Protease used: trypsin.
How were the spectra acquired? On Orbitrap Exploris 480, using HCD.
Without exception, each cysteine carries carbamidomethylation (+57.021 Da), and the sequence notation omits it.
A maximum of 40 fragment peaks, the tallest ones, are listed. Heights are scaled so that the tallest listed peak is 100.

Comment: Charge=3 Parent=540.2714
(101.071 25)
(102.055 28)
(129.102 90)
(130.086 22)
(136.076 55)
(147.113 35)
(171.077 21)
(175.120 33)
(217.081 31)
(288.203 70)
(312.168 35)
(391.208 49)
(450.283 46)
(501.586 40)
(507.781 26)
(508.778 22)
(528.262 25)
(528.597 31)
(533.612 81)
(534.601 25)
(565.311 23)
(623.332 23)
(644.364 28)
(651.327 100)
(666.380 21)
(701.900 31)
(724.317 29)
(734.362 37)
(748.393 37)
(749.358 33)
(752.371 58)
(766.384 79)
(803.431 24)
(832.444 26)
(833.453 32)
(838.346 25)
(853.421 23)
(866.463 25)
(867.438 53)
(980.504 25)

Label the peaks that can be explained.
147.11 y1, 450.28 y3, 565.31 y4, 766.38 y6, 867.44 y7, 391.21 b3, 651.33 b5, 752.37 b6, 853.42 b7, 129.10 y1-H2O, 130.09 y1-NH3, 749.36 y6-NH3, 734.36 b6-H2O, 623.33 a5, 534.60 prec-NH3^3, 136.08 imm. Y

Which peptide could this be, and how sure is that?
  YRAPYTTNSDFRK - 99%

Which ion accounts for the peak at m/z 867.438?
The annotation at m/z 867.438 is y7, which stands for the last 7 residues (TNSDFRK), charge 1+.

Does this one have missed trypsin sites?
2 (after R2 and R12).